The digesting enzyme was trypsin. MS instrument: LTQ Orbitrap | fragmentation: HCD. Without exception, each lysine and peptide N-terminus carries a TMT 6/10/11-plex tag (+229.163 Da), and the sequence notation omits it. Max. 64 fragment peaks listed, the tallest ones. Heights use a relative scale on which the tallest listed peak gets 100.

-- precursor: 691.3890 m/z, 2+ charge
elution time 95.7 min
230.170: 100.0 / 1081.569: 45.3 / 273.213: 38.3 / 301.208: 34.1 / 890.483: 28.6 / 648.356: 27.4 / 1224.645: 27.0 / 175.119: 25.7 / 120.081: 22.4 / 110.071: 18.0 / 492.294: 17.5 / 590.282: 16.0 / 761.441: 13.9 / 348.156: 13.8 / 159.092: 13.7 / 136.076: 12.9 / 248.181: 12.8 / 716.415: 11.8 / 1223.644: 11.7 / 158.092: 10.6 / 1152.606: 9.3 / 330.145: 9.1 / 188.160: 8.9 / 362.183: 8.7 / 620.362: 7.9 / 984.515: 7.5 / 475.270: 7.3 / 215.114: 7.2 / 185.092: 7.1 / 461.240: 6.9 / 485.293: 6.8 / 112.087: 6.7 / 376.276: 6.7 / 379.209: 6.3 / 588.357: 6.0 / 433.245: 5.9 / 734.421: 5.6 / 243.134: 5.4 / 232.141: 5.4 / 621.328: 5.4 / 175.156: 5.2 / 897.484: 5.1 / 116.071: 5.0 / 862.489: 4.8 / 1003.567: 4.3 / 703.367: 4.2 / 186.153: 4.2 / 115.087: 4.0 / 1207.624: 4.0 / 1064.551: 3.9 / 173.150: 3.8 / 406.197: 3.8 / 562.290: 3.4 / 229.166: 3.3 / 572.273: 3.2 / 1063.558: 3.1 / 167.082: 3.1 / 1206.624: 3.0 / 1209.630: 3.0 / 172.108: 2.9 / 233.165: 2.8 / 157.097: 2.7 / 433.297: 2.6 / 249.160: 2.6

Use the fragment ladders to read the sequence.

Since the precursor at m/z 691.3890 has charge 2+, its neutral mass is 1380.763 Da.

From the C-terminus, the y series, with water plus one proton (19.018) as its origin:
y1 175.119: +156.101 = R
y2 232.141: +57.022 = G
y3 379.209: +147.068 = F
y4 492.294: +113.085 = L/I
y6 734.421: +242.127 = perhaps E + L/I (order unknown)
y7 897.484: +163.063 = Y
y8 984.515: +87.031 = S
y9 1081.569: +97.054 = P
Intact peptide (MH+) less the final y ion: 300.20 = A with the terminal +229.16

Here is the b series, read from the N-terminus and starting from a proton (1.007):
b1 301.208: +300.201 = A with the terminal +229.16
b3 485.293: +184.085 = perhaps P + S (order unknown)
b4 648.356: +163.063 = Y
b5 761.441: +113.085 = L/I
b6 890.483: +129.042 = E
b7 1003.567: +113.084 = L/I
MH+ minus water minus the last b ion: 360.19 = a gap, left open

Answer: the peptide is APSYIEIFGR, with calculated mass 1380.760 Da. The masses do not tell L from I, so that choice is not read from the ladders.

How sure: 0.99
Assigned peaks: 175.12 -> y1; 232.14 -> y2; 379.21 -> y3; 492.29 -> y4; 734.42 -> y6; 897.48 -> y7; 984.52 -> y8; 1081.57 -> y9; 301.21 -> b1; 485.29 -> b3; 648.36 -> b4; 761.44 -> b5; 890.48 -> b6; 1003.57 -> b7; 158.09 -> y1-NH3; 215.11 -> y2-NH3; 362.18 -> y3-NH3; 475.27 -> y4-NH3; 716.42 -> y6-H2O; 1063.56 -> y9-H2O; 1064.55 -> y9-NH3; 273.21 -> a1; 620.36 -> a4; 862.49 -> a6; 157.10 -> int. PS-CO; 167.08 -> int. PS-H2O; 185.09 -> int. PS; 243.13 -> int. IE; 330.15 -> int. PSY-H2O; 348.16 -> int. PSY; 406.20 -> int. YIE; 461.24 -> int. PSYI; 590.28 -> int. PSYIE; 703.37 -> int. PSYIEI; 112.09 -> imm R-NH3; 120.08 -> imm F; 136.08 -> imm Y; 230.17 -> cleaved tag